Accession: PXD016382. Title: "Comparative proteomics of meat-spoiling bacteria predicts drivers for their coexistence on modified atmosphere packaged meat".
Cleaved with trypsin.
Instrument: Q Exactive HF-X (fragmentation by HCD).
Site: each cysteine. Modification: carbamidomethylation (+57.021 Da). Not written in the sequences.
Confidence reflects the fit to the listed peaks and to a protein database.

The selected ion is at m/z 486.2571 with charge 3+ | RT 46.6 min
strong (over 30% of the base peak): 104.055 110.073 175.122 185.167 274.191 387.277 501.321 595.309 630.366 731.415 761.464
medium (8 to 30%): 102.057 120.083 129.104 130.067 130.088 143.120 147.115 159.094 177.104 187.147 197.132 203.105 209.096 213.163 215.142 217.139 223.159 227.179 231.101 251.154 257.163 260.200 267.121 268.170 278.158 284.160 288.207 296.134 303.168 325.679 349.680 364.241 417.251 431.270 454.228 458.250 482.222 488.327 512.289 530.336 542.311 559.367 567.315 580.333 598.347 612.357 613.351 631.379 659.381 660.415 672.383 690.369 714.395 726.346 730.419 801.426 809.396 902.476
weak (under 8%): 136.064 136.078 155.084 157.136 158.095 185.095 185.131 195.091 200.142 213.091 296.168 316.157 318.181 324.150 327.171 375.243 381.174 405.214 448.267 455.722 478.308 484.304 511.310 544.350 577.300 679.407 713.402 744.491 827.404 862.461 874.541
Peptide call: TGHWLMTENIVR, 99%
Theoretical neutral mass: 1455.7293 Da
Intensity explained: 41%
Backbone bonds with an ion: 8 of 11
Order not fixed by the main ion series: T1-W4
Assignments: 175.122 [y1], 274.191 [y2], 387.277 [y3], 501.321 [y4], 630.366 [y5], 731.415 [y6], 862.461 [y7], 482.222 [b4], 595.309 [b5], 726.346 [b6], 827.404 [b7], 158.095 [y1-NH3], 257.163 [y2-NH3], 612.357 [y5-H2O], 713.402 [y6-H2O], 714.395 [y6-NH3], 577.300 [b5-H2O], 809.396 [b7-H2O], 454.228 [a4], 567.315 [a5], 381.174 [internal GHW], 102.057 [imm(E)], 104.055 [imm(M)], 110.073 [imm(H)], 159.094 [imm(W)]
Probably co-isolated: EIADLLNGK (2+, m/z 486.78): 147.115 [y1], 318.181 [y3], 431.270 [y4], 544.350 [y5], 659.381 [y6], 730.419 [y7]